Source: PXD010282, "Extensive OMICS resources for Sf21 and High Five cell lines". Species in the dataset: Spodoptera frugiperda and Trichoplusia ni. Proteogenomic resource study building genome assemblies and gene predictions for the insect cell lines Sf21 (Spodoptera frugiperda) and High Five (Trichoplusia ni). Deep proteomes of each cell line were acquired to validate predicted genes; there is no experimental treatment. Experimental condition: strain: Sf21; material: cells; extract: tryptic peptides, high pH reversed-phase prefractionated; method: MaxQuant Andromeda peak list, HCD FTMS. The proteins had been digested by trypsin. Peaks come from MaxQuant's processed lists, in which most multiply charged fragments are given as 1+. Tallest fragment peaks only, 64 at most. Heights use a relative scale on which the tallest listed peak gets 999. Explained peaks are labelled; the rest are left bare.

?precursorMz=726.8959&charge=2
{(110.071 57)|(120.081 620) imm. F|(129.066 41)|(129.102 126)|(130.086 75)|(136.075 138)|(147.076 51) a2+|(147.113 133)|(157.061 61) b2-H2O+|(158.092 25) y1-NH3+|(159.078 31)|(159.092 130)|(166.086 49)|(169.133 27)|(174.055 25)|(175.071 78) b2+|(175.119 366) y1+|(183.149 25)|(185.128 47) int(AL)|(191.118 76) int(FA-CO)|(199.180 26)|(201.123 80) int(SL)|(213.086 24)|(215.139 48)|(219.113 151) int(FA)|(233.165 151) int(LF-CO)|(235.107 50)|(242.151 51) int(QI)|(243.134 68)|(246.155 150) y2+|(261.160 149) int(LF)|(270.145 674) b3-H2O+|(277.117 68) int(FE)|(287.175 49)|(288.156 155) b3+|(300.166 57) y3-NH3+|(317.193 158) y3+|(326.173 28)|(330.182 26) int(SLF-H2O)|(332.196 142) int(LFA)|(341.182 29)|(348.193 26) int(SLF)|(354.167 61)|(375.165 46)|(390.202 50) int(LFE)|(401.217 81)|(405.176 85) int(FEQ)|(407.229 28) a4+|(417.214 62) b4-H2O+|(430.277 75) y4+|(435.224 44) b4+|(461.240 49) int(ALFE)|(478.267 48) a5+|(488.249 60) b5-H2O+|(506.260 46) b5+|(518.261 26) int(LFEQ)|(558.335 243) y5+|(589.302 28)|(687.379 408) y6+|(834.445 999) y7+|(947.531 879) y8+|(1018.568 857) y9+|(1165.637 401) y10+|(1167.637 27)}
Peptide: SSLFALFEQIAAR
Chance of being right: 99%
Close rivals: -
Modifications: none
Molecular formula: C67H105N17O19
Monoisotopic mass: 1451.7773 Da
Residues the ladder does not order: none